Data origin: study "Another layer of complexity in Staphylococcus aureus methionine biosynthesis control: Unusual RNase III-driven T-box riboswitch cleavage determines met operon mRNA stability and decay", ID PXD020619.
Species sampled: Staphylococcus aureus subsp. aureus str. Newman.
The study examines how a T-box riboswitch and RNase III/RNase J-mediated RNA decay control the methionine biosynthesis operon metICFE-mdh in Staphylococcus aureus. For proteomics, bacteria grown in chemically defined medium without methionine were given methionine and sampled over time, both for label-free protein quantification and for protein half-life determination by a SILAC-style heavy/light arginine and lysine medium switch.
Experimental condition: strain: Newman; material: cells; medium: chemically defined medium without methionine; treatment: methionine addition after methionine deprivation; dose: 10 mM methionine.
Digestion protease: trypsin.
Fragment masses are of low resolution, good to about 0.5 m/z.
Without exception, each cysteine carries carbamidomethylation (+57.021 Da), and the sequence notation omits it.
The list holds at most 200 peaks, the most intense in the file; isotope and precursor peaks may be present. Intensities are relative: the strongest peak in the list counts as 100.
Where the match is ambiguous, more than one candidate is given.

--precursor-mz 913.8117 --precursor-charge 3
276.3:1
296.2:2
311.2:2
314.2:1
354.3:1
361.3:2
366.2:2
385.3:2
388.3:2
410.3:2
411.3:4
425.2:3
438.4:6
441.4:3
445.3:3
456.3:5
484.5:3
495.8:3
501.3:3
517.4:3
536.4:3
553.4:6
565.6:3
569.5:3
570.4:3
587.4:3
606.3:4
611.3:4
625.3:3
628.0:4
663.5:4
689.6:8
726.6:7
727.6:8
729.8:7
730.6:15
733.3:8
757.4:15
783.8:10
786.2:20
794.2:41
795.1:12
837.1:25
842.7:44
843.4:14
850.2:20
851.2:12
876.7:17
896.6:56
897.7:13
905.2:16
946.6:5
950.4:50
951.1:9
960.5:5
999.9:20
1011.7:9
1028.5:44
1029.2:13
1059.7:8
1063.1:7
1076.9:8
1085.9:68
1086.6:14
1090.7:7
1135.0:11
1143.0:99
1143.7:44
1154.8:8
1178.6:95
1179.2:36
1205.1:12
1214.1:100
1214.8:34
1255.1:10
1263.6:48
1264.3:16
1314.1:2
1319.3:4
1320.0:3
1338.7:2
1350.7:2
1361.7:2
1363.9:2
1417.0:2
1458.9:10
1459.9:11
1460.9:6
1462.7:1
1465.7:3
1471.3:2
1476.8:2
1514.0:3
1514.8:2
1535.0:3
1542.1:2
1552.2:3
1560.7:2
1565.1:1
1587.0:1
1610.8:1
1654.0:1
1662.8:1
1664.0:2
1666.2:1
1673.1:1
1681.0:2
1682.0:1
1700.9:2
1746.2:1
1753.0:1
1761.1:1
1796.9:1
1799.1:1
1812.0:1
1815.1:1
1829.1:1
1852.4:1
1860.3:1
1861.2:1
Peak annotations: 1214.1 is y23++; 1143.0 is y21++; 1178.6 is y22++; 1085.9 is y20++; 950.4 is y17++; 1263.6 is y24++; 842.7 is y24+++; 1028.5 is y19++; 794.2 is y14++; 850.2 is y15++; 999.9 is y18++; 786.2 is y22+++; 1205.1 is y23-NH3++ or y23-H2O++; 1459.9 is y13 iso1; 1458.9 is y13; 1076.9 is y20-H2O++ or y20-NH3++; 1059.7 is y9; 729.8 is y13++; 726.6 is y6; 553.4 is b6-NH3; 438.4 is b5-H2O; 456.3 is b5; 445.3 is y7++; 625.3 is y5; 425.2 is y3; 1681.0 is b17; 1361.7 is y12; 385.3 is b4; 296.2 is b3-H2O; 1682.0 is b17 iso1
Call: LTVAANNGVAQ[Deamidated]IKPTNSGLYTTVYDK
Assignment confidence: 0.40
Competing matches: LTVAANNGVAQIKPTN[Deamidated]SGLYTTVYDK, 0.30; LTVAANN[Deamidated]GVAQIKPTNSGLYTTVYDK, 0.20
The fragments leave the site open.